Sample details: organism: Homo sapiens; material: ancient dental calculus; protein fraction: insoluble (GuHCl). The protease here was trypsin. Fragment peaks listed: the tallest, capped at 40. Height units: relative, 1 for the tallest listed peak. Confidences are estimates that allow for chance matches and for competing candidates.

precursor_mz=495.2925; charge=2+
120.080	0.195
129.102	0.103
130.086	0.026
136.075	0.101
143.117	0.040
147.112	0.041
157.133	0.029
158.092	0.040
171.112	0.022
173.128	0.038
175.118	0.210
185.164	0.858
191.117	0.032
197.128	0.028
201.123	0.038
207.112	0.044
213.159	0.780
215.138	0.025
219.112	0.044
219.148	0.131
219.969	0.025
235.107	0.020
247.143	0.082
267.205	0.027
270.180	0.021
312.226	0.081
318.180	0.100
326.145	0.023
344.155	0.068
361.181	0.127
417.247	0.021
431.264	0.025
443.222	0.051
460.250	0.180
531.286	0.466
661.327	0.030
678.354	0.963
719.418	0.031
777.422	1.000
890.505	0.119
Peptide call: VLVFAVGER - high
Formula: C46H76N12O12 | Calculated mass: 988.5706 Da | Mass error: -0.1 ppm | Bond coverage: 7 of 8 | Precursor neutral mass: 988.570 Da | Order not fixed by the main ion series: G7-E8
Fragment ions:
mz,ion
175.118,y1
361.181,y3
460.250,y4
531.286,y5
678.354,y6
777.422,y7
890.505,y8
213.159,b2
312.226,b3
158.092,y1-NH3
344.155,y3-NH3
443.222,y4-NH3
661.327,y6-NH3
185.164,a2
143.117,int AV-CO
171.112,int AV
191.117,int FA-CO
219.112,int FA
219.148,int VF-CO
247.143,int VF
318.180,int VFA
417.247,int VFAV
431.264,int LVFA
120.080,immonium F